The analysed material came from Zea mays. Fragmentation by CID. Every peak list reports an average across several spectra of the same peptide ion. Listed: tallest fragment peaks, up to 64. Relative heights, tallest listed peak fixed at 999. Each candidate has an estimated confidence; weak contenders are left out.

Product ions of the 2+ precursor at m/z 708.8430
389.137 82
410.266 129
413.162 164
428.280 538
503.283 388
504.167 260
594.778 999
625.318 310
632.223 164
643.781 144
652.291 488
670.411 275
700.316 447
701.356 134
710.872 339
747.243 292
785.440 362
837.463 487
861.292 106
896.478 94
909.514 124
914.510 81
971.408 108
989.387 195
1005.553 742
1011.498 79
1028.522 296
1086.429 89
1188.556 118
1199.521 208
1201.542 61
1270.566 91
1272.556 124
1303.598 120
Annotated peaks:
| m/z | ion |
|---|---|
| 594.78 | y10++ |
| 428.28 | y4 |
| 652.29 | y11++ |
| 700.32 | precursor-NH3++ |
| 785.44 | y7 |
| 1028.52 | y9 |
| 747.24 | b6 |
| 670.41 | y6 |
| 1199.52 | b10 |
| 989.39 | b8 |
| 632.22 | b5 |
| 643.78 | y11-NH3++ |
| 410.27 | y4-H2O |
| 1303.60 | y11 |
| 1188.56 | y10 |
| 861.29 | b7 |
| 896.48 | y8-H2O |
| 1270.57 | b11 |
| 1086.43 | b9 |
| 389.14 | b3 |
| 1011.50 | y9-NH3 |
Match: LDC(+57.02)NQ(+0.98)DNKPLAK
Probability: 65%
Could also be: LDC(+57.02)N(+0.98)QDNKPLAK (prob. 35%)
The fragments leave the site open.